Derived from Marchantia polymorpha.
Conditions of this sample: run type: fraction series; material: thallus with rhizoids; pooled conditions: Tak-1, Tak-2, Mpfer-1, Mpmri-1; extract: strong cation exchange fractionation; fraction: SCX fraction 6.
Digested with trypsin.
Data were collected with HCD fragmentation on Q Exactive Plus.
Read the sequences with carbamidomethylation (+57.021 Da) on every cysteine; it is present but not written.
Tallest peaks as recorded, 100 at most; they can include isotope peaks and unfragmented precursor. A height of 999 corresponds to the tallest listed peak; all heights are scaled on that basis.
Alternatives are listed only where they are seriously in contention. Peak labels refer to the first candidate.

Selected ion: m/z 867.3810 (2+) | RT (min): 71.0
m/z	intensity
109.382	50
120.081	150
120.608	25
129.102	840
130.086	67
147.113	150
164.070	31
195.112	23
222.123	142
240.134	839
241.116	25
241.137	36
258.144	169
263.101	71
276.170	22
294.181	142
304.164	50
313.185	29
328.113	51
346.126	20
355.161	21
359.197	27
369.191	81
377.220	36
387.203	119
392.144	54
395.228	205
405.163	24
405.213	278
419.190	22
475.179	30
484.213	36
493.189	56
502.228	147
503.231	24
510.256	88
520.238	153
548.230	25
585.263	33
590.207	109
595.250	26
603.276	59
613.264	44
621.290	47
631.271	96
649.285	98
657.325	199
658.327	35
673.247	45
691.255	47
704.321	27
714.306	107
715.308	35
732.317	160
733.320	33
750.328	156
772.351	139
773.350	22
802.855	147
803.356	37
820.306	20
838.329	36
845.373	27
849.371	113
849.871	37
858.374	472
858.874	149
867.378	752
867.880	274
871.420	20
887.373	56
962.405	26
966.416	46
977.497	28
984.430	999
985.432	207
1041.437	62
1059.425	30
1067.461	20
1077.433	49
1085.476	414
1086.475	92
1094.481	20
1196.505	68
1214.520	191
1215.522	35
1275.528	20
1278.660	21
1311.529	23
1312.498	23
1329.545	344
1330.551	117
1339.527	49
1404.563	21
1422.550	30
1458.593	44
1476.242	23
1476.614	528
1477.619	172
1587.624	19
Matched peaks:
| m/z | ion |
|---|---|
| 147.113 | y1 +K |
| 294.181 | y2 +F |
| 395.228 | y3 +T |
| 510.256 | y4 +D |
| 657.325 | y5 +F |
| 772.351 | y6 +D |
| 887.373 | y7 +D |
| 984.430 | y8 +P |
| 1085.476 | y9 +T |
| 1214.520 | y10 +E |
| 1329.545 | y11 +D |
| 1476.614 | y12 +F |
| 802.855 | y13²⁺ +K |
| 258.144 | b2 +EK |
| 405.213 | b3 +F |
| 520.238 | b4 +D |
| 649.285 | b5 +E |
| 750.328 | b6 +T |
| 962.405 | b8 +PD |
| 1077.433 | b9 +D |
| 1339.527 | b11 +FD |
| 129.102 | y1-H2O |
| 130.086 | y1-NH3 |
| 276.170 | y2-H2O |
| 966.416 | y8-H2O |
| 1067.461 | y9-H2O |
| 1196.505 | y10-H2O |
| 1311.529 | y11-H2O |
| 1458.593 | y12-H2O |
| 240.134 | b2-H2O |
| 241.116 | b2-NH3 |
| 387.203 | b3-H2O |
| 502.228 | b4-H2O |
| 631.271 | b5-H2O |
| 732.317 | b6-H2O |
| 1059.425 | b9-H2O |
| 377.220 | a3 |
| 621.290 | a5 |
| 858.374 | parent-H2O²⁺ |
| 867.378 | parent²⁺ |
| 263.101 | internal-FD |
| 328.113 | internal-PDD |
| 346.126 | internal-DET |
| 392.144 | internal-FDE |
| 475.179 | internal-PDDF |
| 493.189 | internal-FDET |
| 590.207 | internal-PDDFD |
| 691.255 | internal-PDDFDT |
| 120.081 | imm. F |
| 241.137 | b2-H2O 13C |
| 503.231 | b4-H2O 13C |
| 658.327 | y5 13C |
| 733.320 | b6-H2O 13C |
| 773.350 | y6 13C |
| 803.356 | y13²⁺ 13C |
| 858.874 | parent-H2O²⁺ 13C |
| 867.880 | parent²⁺ 13C |
| 985.432 | y8 13C |
| 1086.475 | y9 13C |
| 1215.522 | y10 13C |
| 1330.551 | y11 13C |
| 1477.619 | y12 13C |
Proposed peptide: EKFDETPDDFDTFK
Reliability: 99%
Precursor mass error: +0.4 ppm
Intensity explained: 87%
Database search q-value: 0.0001
Measured neutral mass: 1732.747 Da
Stretches of unproven order: none